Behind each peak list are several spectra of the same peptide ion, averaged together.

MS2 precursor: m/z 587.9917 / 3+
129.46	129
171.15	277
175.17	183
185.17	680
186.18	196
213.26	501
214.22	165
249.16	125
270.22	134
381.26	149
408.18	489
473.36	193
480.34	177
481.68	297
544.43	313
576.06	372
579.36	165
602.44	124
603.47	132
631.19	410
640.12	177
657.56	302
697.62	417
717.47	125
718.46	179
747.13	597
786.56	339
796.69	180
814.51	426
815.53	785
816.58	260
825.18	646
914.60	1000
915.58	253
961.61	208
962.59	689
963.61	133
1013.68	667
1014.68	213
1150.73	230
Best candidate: LGVVDQHVQELANALR
ID confidence: 99%
Mods: none | Theoretical neutral mass: 1760.9533 Da | Matched intensity: 55% | Cleavages seen: 13 of 15 | Order taken from the database: N13-L15
Annotated peaks: 171.15 b(2), 175.17 y(1), 185.17 b(4)^2, 270.22 b(3), 473.36 y(4), 544.43 y(5), 576.06 y(10)^2, 640.12 y(11)^2, 657.56 y(6), 697.62 y(12)^2, 747.13 y(13)^2, 786.56 y(7), 796.69 y(14)^2, 825.18 y(15)^2, 914.60 y(8), 915.58 y(8) M+1, 1013.68 y(9), 1014.68 y(9) M+1, 1150.73 y(10)

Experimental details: The sample was obtained from Zea mays. Fragmentation | HCD. Low-resolution MS/MS; allow 0.5 m/z on fragment masses.